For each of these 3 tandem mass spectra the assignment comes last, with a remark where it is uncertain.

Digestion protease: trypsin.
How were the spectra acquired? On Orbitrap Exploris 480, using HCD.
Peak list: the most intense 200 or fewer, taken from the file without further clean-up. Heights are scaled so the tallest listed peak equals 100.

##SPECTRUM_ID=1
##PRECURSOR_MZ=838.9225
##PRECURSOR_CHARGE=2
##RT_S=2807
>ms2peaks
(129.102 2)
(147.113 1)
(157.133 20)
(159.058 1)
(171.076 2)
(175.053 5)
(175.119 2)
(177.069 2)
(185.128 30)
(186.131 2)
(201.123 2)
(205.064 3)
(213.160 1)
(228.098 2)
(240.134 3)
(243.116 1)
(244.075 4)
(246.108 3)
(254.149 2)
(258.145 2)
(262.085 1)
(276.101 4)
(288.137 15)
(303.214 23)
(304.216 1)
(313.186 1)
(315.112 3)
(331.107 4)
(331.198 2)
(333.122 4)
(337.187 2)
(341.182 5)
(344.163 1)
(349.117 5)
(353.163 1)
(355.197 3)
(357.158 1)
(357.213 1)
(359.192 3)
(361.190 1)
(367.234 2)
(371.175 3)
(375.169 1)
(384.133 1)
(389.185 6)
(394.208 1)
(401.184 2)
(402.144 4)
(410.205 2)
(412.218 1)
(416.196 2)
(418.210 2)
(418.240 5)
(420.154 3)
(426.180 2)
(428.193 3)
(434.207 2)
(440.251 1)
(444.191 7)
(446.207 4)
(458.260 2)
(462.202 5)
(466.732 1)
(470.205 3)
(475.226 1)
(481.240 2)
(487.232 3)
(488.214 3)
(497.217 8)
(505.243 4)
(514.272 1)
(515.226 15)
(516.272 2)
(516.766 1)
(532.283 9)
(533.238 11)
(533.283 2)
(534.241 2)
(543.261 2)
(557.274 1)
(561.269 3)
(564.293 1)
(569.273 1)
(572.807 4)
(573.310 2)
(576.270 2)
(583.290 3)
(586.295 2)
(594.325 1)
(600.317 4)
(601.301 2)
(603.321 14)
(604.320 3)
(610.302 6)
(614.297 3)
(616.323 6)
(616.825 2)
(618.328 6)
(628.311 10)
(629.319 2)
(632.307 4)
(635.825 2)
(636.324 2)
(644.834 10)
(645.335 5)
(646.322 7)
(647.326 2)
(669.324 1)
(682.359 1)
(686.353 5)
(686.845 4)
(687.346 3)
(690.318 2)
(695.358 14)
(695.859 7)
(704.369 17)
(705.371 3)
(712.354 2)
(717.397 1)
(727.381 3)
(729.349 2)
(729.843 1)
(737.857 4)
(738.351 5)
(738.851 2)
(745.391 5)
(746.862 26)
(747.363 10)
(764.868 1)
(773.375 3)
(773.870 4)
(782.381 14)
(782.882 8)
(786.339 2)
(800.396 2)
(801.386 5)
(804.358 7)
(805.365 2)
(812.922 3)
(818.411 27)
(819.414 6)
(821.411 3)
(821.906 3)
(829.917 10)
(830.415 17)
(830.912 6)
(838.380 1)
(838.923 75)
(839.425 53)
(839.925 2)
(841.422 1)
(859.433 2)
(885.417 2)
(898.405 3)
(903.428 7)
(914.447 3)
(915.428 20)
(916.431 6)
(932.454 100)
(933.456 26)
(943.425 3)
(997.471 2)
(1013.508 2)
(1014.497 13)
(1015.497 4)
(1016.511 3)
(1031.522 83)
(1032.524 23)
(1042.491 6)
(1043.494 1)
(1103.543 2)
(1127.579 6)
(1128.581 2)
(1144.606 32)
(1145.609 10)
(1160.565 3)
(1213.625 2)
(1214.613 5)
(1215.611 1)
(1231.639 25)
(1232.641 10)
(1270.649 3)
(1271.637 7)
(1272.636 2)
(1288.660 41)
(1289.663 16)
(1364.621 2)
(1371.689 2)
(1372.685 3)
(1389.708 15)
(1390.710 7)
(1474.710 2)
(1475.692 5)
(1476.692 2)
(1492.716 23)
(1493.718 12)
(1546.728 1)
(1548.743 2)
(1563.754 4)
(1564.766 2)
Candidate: GAMSVSGRVSVREEGR
Confidence: doubtful
Annotation:
y1 175.119
int(AMSV) 389.185
a5 418.210
b5-H2O 428.193
b5 446.207
b10²⁺ 466.732
a6 505.243
b6-H2O 515.226
b11²⁺ 516.272
b6 533.238
b6 13C 534.241
y10-NH3²⁺ 564.293
y10²⁺ 572.807
y10²⁺ 13C 573.310
b12²⁺ 594.325
y11²⁺ 616.323
y11²⁺ 13C 616.825
y5-H2O 628.311
y5-H2O 13C 629.319
y5 646.322
y5 13C 647.326
y6-H2O 727.381
y6 745.391
precursor-H2O²⁺ 829.917
precursor-NH3²⁺ 830.415
precursor-NH3²⁺ 13C 830.912
precursor²⁺ 838.923
precursor²⁺ 13C 839.425
precursor²⁺ 13C2 839.925
b10-H2O 914.447
b10-NH3 915.428
b10-NH3 13C 916.431
b10 932.454
b10 13C 933.456
b11-H2O 1013.508
b11-NH3 1014.497
b11-NH3 13C 1015.497
b11 1031.522
b11 13C 1032.524
y10-NH3 1127.579
y10-NH3 13C 1128.581
y10 1144.606
y10 13C 1145.609
y11-H2O 1213.625
y11-NH3 1214.613
y11-NH3 13C 1215.611
y11 1231.639
y11 13C 1232.641

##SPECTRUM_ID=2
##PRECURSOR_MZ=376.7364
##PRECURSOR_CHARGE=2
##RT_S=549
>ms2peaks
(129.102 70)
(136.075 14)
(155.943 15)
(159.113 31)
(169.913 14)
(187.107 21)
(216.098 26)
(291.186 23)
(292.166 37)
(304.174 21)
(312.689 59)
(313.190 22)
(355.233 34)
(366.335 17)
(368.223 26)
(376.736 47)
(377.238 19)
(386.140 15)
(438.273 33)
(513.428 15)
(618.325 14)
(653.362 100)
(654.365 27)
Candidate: KSPVPPK
Confidence: tentative
Annotation:
y1-H2O 129.102
y6-NH3²⁺ 304.174
y6²⁺ 312.689
y6²⁺ 13C 313.190
precursor-NH3²⁺ 368.223
precursor²⁺ 376.736
precursor²⁺ 13C 377.238

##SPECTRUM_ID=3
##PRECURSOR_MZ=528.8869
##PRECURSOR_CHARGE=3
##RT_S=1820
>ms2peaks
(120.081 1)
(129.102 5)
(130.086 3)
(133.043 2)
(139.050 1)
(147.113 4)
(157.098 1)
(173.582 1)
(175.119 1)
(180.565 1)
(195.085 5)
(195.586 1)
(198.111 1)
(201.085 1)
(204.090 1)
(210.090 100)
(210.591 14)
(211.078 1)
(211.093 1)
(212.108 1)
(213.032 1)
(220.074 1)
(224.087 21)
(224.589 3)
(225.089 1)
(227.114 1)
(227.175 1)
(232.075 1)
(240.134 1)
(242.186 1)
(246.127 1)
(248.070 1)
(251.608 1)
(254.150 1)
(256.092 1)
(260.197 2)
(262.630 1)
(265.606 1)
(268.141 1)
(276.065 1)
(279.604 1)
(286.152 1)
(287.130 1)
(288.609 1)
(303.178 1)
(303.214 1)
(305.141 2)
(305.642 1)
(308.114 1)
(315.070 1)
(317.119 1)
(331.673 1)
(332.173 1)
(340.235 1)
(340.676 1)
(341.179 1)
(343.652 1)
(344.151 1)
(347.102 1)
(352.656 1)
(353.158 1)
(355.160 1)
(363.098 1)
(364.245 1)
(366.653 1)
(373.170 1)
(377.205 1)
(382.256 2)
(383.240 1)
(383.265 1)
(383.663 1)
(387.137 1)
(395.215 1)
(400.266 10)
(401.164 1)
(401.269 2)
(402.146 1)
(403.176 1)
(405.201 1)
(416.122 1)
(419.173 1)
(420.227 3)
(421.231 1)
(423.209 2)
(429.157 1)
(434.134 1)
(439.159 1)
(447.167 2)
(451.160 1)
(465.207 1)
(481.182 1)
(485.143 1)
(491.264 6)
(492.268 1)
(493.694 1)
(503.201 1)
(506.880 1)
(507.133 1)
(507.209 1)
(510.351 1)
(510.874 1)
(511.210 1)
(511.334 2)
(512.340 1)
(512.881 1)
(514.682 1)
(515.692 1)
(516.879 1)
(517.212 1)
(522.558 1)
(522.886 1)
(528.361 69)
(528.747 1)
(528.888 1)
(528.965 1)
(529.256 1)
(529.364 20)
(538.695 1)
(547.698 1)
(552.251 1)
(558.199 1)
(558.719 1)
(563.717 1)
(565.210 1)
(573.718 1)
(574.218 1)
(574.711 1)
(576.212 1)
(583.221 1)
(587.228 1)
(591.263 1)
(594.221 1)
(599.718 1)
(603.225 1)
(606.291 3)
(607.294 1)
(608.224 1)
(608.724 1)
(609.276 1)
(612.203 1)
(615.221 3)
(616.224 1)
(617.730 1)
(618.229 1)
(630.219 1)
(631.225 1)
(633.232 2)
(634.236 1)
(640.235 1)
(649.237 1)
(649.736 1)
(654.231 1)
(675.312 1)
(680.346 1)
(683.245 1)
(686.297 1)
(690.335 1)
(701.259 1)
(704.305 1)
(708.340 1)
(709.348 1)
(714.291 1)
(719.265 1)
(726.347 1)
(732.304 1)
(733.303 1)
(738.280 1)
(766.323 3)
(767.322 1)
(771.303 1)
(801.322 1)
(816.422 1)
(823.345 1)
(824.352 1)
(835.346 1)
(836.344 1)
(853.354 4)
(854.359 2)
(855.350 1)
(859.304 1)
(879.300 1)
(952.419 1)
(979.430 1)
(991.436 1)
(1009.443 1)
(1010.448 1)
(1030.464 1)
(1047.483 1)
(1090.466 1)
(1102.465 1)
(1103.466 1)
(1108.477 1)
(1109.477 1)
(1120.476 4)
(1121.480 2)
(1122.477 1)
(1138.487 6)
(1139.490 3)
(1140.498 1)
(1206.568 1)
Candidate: AEC[Carbamidomethyl]GASGSGSSGDSLDK
Confidence: tentative
Annotation:
y1-H2O 129.102
y1-NH3 130.086
Imm-C(cam) 133.043
y1 147.113
b2 201.085
y7-NH3²⁺ 352.656
y7-NH3²⁺ 13C 353.158
precursor-H2O³⁺ 522.886
precursor³⁺ 528.888
b6-H2O 558.199
b6 576.212
b7-H2O 615.221
b7-H2O 13C 616.224
b7 633.232
b7 13C 634.236
y7-NH3 704.305
y10 952.419
y11-H2O 991.436
y11 1009.443
y11 13C 1010.448